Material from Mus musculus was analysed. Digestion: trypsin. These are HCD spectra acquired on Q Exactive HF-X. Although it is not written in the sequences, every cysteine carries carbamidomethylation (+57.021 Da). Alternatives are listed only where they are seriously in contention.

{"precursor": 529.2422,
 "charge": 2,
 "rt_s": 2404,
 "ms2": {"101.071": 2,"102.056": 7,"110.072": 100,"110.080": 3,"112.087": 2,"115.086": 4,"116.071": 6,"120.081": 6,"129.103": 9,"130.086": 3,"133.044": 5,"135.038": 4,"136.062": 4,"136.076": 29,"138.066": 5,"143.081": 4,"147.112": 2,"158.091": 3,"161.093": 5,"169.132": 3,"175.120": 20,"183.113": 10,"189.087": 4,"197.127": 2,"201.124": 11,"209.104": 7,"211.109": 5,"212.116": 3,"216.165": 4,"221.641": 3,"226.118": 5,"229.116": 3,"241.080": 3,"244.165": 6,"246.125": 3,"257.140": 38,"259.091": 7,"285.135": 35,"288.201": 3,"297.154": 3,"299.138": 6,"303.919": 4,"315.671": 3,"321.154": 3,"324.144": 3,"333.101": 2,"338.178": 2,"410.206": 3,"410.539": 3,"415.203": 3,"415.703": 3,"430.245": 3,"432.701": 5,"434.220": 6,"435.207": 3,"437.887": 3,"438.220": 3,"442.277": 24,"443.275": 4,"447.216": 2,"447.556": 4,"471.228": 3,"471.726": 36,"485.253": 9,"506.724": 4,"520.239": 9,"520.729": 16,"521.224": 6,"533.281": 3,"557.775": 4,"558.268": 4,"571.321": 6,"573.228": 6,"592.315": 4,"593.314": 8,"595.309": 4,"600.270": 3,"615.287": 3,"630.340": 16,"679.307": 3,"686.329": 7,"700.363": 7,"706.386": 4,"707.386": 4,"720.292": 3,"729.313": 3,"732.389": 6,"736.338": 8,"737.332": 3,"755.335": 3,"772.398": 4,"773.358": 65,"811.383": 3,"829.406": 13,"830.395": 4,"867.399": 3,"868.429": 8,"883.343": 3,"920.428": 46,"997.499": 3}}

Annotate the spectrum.
y_1 +R 175.120, y_2 +Y 338.178, y_4 +YN 615.287, y_5 +A 686.329, y_6 +S 773.358, y_7 +F 920.428, b_2 +HF 285.135, y_1-NH3 158.091, y_2-NH3 321.154, y_3-NH3 435.207, y_6-H2O 755.335, a_2 257.140, parent-H2O++ 520.239, parent-NH3++ 520.729, immonium H 110.072, immonium R-NH3 112.087, immonium F 120.081, immonium Y 136.076

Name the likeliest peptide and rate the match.
HFSAYNYR
Match confidence: high
Other possibilities: -
Likely also present: EVEEEPGLR, charge 2, m/z 529.26; its peaks: b_2 229.116, y_2 288.201, y_4 442.277, y_5 571.321, y_6 700.363, y_7 829.406